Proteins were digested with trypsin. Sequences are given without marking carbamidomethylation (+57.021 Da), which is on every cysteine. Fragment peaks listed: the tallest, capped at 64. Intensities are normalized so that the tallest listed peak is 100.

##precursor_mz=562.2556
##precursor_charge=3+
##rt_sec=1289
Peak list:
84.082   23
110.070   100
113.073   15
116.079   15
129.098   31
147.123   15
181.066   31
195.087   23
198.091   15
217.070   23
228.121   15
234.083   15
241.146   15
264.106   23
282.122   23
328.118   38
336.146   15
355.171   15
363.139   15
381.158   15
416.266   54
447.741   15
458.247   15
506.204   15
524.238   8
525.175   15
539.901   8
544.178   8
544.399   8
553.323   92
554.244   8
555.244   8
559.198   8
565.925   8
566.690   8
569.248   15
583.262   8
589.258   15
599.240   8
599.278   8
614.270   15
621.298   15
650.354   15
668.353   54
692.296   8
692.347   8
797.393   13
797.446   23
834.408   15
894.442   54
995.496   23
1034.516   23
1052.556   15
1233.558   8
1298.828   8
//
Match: M[+15.9949]NFSHGTPEDHQLR (probable, 90%)
Monoisotopic mass: 1683.7424 Da
Mass error: +1.6 ppm
Cleavages seen: 6 of 13
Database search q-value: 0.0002
Precursor neutral mass: 1683.745 Da
Peak identities: [(110.070, "imm(H)"), (553.323, "y4"), (416.266, "y3"), (668.353, "y5"), (894.442, "y7"), (195.087, "int(HG)"), (264.106, "int(SHG-H2O)"), (282.122, "int(SHG)"), (995.496, "y8"), (1034.516, "y9-H2O"), (198.091, "b2-CH4SO"), (381.158, "a3"), (569.248, "b5-CH4SO"), (650.354, "y5-H2O"), (797.393, "y6")]